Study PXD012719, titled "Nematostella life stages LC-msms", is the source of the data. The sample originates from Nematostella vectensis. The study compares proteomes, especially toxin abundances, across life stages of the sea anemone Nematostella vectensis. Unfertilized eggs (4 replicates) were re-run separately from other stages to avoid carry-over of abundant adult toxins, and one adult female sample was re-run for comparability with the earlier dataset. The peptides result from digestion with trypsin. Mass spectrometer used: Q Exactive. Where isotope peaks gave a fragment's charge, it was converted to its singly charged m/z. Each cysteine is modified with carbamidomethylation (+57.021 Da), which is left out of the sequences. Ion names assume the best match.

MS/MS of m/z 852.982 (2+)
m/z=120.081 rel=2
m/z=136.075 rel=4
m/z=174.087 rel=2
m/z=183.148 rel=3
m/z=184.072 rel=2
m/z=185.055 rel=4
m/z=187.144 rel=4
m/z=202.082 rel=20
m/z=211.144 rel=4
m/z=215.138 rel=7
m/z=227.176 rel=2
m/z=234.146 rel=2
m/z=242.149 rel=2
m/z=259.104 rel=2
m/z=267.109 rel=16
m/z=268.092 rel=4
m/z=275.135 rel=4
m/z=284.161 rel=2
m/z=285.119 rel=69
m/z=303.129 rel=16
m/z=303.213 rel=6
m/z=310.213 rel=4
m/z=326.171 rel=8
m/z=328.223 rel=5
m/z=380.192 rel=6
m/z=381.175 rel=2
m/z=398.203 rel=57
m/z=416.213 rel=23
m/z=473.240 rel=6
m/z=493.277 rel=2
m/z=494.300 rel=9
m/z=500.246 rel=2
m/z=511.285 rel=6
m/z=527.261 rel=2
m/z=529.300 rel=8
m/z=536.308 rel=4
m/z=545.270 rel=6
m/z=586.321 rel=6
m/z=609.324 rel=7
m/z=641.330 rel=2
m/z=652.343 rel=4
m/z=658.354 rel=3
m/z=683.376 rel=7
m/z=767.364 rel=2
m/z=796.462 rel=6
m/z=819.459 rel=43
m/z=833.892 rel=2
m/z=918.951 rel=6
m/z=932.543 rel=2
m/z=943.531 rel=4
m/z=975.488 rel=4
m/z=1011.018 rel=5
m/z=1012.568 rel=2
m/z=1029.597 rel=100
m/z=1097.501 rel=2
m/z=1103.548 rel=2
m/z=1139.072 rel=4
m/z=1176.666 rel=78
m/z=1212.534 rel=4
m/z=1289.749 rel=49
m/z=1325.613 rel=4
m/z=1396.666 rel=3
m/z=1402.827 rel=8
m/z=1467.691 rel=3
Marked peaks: y9 = 1029.597; y10 = 1176.666; b3-H2O = 285.119; b4-H2O = 398.203; y11 = 1289.749; y7 = 819.459; b4 = 416.213; b2 = 202.082; b3 = 303.129; y4 = 494.300; b5 = 529.300; y12 = 1402.827; internal PID = 326.171; internal PLPIDF = 683.376; internal TI = 215.138; y5 = 609.324; internal PIDFL = 586.321; b5-H2O = 511.285; internal PIDF = 473.240; internal TII = 328.223; internal PL = 211.144; internal PLPID = 536.308; internal TII-H2O = 310.213; a3 = 275.135; b2-NH3 = 185.055; internal TI-CO = 187.144; b6-H2O = 658.354; internal PL-CO = 183.148; immonium F = 120.081; a2 = 174.087; y2 = 234.146; y9-NH3 = 1012.568; b2-H2O = 184.072; internal II = 227.176; y8 = 932.543
Sequence: NSTIIFPLPIDFLSK
Est. probability: 99%
Formula: C82H129N17O22 | Theoretical neutral mass: 1703.9498 Da | Share of listed intensity explained: 84% | Cleavages seen: 10 of 14 | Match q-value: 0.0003 | Protein match: Band 7 domain-containing protein (NEMVEDRAFT_v1g164373, A7RZ15) | Location: 263-277 | Measured neutral mass: 1703.949 Da